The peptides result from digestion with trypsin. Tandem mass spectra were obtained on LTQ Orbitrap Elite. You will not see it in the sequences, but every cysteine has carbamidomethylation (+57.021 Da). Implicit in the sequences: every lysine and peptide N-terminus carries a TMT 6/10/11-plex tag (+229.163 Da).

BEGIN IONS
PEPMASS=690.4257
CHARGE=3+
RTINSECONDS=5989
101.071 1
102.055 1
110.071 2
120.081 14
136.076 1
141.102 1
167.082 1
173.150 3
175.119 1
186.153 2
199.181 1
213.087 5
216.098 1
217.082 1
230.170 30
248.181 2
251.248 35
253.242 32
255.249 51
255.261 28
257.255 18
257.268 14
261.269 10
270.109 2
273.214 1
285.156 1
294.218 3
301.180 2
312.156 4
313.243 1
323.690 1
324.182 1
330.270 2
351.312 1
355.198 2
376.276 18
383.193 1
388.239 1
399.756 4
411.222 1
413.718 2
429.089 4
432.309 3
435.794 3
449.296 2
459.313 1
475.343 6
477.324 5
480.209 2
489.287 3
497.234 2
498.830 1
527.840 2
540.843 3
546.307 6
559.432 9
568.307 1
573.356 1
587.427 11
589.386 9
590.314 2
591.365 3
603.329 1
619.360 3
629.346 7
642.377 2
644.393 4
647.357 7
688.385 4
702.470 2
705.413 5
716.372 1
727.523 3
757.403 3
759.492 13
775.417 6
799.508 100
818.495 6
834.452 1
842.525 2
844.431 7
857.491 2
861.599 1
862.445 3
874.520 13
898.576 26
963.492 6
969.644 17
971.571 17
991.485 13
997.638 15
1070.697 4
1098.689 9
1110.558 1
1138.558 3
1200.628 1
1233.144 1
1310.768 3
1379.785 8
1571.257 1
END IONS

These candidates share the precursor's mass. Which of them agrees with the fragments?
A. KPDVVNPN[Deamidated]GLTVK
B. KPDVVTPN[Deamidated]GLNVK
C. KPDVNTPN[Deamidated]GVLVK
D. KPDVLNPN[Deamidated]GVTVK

The answer is B, KPDVVTPN[Deamidated]GLNVK. For the b and y ions, the match counts are 7 for A, 14 for B, 6 for C and 6 for D.

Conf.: 99%
Identified fragments: 230.170 [cleaved tag], 270.109 [PN[Deamidated]G internal], 285.156 [GLN internal], 294.218 [b1²⁺], 312.156 [PDV internal], 376.276 [y1], 383.193 [PN[Deamidated]GL internal], 411.222 [PDVV internal], 475.343 [y2], 497.234 [PN[Deamidated]GLN internal], 540.843 [b6-H2O²⁺], 559.432 [a1], 587.427 [b1], 589.386 [y3], 702.470 [y4], 759.492 [y5], 799.508 [b3], 857.491 [y6-NH3], 874.520 [y6], 898.576 [b4], 969.644 [a5], 971.571 [y7], 997.638 [b5], 1070.697 [a6], 1098.689 [b6], 1310.768 [b8]